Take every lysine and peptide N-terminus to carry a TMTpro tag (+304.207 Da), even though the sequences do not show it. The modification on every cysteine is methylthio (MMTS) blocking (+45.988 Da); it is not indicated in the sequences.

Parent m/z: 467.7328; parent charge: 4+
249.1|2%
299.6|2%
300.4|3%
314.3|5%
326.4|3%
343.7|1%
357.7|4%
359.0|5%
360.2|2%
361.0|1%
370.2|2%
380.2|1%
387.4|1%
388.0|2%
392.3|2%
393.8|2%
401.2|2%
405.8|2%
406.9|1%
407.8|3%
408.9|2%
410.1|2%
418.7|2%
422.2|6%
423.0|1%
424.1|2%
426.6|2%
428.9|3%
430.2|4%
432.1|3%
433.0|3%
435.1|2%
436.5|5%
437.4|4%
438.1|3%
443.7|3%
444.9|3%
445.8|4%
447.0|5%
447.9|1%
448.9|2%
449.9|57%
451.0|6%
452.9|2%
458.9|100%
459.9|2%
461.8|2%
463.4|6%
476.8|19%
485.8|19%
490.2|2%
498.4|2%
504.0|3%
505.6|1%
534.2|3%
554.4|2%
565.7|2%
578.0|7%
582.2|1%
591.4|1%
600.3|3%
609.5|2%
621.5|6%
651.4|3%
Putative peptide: GQHSSGSGQSPGHGQR
Match confidence: near certain, 99%
Formula: C68[13C]7H119N27[15N]2O27; Theoretical neutral mass: 1866.9006 Da; Mass error: +0.8 ppm; Share of listed intensity explained: 1%; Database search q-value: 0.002; Protein: Hornerin (HRNR, Q86YZ3); Position in protein: 414-429; Observed mass: 1866.902 Da; Order not shown by the fragments: G1-S10, G12-R16
Peak labels: y5+ 554.4, y6+ 651.4

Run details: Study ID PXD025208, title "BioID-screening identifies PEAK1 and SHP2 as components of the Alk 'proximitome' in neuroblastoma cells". Source species: Homo sapiens. Recorded for this sample: strain: neuroblastoma cell line expressing inducible ALK-BirA*; material: cells; extract: streptavidin pull-down of biotinylated proteins. The peptides come from proteins digested with trypsin. How were the spectra acquired? On Orbitrap Fusion Lumos, using CID. Expect fragment mass errors of up to 0.5 m/z.